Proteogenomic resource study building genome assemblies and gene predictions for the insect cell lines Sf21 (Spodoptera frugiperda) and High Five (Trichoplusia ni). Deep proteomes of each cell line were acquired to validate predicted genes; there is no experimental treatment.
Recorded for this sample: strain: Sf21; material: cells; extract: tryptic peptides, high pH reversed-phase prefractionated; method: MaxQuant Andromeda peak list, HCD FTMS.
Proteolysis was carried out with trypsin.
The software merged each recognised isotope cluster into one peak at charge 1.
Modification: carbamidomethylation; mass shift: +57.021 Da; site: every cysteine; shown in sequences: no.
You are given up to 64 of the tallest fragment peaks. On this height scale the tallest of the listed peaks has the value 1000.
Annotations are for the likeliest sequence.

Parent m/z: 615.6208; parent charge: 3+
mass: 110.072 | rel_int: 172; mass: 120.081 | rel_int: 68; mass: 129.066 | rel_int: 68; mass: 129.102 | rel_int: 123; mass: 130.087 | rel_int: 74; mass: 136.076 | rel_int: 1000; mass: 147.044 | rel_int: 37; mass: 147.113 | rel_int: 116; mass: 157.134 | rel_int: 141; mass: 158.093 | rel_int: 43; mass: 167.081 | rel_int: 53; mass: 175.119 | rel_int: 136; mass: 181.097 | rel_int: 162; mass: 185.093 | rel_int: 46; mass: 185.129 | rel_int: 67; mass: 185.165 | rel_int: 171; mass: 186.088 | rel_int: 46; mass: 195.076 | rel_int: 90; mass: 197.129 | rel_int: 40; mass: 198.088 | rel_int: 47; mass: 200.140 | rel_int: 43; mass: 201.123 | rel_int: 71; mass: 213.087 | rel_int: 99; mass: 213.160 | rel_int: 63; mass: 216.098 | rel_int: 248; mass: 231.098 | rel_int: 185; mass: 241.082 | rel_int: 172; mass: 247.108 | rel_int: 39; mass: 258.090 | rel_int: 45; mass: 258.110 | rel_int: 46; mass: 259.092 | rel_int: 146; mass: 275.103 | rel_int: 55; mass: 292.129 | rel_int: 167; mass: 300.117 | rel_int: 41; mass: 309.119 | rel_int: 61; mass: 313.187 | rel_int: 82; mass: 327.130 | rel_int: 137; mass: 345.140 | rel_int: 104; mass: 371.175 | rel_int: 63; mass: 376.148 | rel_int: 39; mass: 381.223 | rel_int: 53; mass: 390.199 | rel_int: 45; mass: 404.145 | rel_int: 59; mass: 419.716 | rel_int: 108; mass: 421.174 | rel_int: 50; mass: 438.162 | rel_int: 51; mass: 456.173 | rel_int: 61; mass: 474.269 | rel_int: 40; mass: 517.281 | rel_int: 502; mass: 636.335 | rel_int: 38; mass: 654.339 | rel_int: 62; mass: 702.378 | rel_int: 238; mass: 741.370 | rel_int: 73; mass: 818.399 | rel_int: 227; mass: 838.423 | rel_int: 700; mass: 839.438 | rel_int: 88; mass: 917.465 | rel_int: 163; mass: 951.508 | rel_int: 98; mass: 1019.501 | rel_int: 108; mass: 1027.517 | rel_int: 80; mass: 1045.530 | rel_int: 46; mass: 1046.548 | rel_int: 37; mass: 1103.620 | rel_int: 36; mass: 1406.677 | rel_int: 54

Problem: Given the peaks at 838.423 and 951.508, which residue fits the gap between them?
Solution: Here the gap is 113.085, a match for leucine or isoleucine (L/I) with its residue mass of 113.084.

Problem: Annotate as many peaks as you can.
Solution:
147.113  y(1)
517.281  y(4)
654.339  y(5)
741.370  y(6)
838.423  y(7)
419.716  y(7)²⁺
951.508  y(8)
259.092  b(2)
129.102  y(1)-H2O
130.087  y(1)-NH3
1406.677  y(12)-NH3
241.082  b(2)-H2O
404.145  b(3)-H2O
231.098  a(2)
167.081  PS-H2O internal
185.093  PS internal
198.088  SQ-H2O internal
216.098  SQ internal
258.090  PC internal
258.110  QE internal
292.129  YQ internal
327.130  QES-H2O internal
345.140  QES internal
371.175  PCL internal
421.174  EYQ internal
110.072  immonium H
136.076  immonium Y

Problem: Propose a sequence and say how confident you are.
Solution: EEYQESQLPSHPCLK 0.99

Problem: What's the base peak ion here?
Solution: Identity of m/z 136.076: immonium Y - the immonium ion of tyrosine.